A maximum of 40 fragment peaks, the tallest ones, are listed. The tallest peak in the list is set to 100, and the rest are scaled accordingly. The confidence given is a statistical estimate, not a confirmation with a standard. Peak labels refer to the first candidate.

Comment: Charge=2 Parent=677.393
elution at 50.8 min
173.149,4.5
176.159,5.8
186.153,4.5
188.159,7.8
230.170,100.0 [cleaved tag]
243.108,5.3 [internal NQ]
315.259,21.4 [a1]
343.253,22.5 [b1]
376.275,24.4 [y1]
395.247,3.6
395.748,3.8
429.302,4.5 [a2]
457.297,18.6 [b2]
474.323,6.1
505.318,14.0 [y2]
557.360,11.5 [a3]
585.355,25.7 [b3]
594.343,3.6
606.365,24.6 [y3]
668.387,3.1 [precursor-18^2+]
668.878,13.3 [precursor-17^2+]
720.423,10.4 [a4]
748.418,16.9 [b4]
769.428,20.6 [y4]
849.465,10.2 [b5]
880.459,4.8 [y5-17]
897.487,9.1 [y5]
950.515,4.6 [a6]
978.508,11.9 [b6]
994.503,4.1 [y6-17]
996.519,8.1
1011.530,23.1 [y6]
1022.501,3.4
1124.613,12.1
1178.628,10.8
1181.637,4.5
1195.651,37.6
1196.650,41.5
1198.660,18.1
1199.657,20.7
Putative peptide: [TMT6plex]-LNQYTEK[TMT6plex] (0.99)
PTMs: a TMT 6/10/11-plex tag on the N-terminus and a TMT 6/10/11-plex tag on K7
Molecular formula: C55[13C]8H102N12[15N]2O18
Calculated monoisotopic mass: 1352.7706 Da
Intensity explained: 67%
Cleavages seen: 6 of 6
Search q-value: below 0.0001
Source protein: Lethal (3) 80Fj, isoform A (l(3)80Fj, Q7PLL6)
Organism: Drosophila melanogaster

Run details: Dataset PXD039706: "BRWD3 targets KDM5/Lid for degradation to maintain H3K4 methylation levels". The biological material was derived from Drosophila melanogaster. The protease used was trypsin. Acquired on Orbitrap Fusion with HCD.